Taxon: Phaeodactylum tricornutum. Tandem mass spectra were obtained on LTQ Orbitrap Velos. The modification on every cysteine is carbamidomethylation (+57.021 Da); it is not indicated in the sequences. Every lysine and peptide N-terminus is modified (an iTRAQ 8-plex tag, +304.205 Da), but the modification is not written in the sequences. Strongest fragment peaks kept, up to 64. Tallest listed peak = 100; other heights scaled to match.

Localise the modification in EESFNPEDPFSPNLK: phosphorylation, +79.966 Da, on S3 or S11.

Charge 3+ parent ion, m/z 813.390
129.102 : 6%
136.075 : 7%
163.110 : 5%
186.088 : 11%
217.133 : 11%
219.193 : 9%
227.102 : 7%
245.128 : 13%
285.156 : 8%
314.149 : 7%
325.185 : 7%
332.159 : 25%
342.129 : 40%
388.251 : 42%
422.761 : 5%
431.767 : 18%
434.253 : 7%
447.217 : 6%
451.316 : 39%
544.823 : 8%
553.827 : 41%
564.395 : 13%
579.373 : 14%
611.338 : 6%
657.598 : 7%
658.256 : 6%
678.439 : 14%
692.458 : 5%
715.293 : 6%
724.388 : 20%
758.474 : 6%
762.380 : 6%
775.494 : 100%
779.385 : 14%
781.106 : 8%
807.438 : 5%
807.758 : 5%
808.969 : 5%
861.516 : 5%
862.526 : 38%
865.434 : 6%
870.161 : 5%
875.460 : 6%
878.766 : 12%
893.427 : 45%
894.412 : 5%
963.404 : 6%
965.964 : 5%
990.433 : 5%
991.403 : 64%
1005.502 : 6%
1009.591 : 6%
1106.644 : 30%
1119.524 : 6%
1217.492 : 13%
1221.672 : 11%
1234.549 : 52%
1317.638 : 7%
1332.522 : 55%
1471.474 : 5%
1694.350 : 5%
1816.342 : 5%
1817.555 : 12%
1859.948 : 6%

The modified residue is S3: EES[+79.9663]FNPEDPFSPNLK. The modification must be on S3, not on S11, to fit y7++ at 553.827, b5+ at 991.403 and b8+ at 1332.522.

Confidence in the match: near certain, 99%
Peak identities:
217.13  internal PF-CO
227.10  internal PE
245.13  internal PF
314.15  internal PFS-H2O
325.19  internal PNL
332.16  internal PFS
342.13  internal PED
388.25  y4++
422.76  y5-H2O++
431.77  y5++
434.25  b1+
451.32  y1+
544.82  y7-H2O++
553.83  y7++
564.40  y2+
611.34  y8++
678.44  y3+
724.39  y10++
758.47  y4-NH3+
775.49  y4+
779.39  b4-H3PO4+
862.53  y5+
893.43  b5-H3PO4+
963.40  a5+
991.40  b5+
1009.59  y6+
1106.64  y7+
1119.52  b7-H3PO4+
1217.49  b7+
1221.67  y8+
1234.55  b8-H3PO4+
1332.52  b8+